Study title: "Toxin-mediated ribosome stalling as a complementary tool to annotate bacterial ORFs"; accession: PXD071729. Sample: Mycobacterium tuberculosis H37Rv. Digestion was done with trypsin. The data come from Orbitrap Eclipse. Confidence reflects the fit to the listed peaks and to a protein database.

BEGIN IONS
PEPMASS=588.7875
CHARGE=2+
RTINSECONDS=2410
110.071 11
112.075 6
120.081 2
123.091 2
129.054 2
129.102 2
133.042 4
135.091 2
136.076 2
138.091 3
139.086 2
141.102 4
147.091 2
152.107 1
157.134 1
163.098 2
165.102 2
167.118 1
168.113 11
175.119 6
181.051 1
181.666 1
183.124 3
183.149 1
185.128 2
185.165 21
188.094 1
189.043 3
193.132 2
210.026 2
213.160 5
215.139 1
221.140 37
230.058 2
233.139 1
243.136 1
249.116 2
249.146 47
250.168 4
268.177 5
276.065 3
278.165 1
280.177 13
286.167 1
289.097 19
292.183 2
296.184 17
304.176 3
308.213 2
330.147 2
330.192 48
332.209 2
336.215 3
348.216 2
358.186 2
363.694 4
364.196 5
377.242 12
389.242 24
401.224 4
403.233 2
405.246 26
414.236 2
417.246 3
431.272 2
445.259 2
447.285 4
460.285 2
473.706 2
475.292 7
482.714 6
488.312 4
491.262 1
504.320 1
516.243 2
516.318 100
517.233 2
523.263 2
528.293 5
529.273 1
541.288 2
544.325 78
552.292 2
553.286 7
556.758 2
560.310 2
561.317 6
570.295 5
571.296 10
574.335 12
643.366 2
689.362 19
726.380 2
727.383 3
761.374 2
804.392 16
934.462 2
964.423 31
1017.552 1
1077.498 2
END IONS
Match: VIC(+57.02)GVDKDDR [probable]
Modifications: carbamidomethylation on C3; Elemental formula: C47H81N15O18S; Theoretical neutral mass: 1175.5605 Da; Error: -0.0 ppm; Share of listed intensity explained: 13%; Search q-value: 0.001; Precursor neutral mass: 1175.560 Da
What each peak is: 175.119 -> y1, 804.392 -> y7, 964.423 -> y8, 482.714 -> y8++, 1077.498 -> y9, 213.160 -> b2, 529.273 -> b5, 516.243 -> y4-NH3, 473.706 -> y8-H2O++, 185.165 -> a2, 133.042 -> imm. C(cam)